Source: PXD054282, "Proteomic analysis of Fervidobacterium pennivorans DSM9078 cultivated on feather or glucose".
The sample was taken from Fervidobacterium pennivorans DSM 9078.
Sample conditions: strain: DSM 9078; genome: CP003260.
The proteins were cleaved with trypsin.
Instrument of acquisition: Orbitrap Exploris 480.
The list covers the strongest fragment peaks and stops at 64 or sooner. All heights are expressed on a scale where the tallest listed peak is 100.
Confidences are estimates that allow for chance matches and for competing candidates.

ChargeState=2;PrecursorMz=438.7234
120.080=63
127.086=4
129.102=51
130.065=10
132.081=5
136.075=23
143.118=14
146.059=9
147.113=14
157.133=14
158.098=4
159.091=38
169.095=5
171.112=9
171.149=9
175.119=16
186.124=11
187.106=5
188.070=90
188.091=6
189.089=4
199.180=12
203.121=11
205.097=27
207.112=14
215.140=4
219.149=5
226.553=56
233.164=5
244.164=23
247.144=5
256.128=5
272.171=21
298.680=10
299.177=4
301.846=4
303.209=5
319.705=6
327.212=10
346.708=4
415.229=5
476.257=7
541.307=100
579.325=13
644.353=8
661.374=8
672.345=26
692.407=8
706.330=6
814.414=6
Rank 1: AVRVDMW (80%)
Measured neutral mass: 875.432 Da
Matched peaks:
  143.118 a2
  159.091 immonium W
  171.112 b2
  205.097 y1
  327.212 b3
  541.307 b5
  644.353 a6
  672.345 b6
  706.330 y5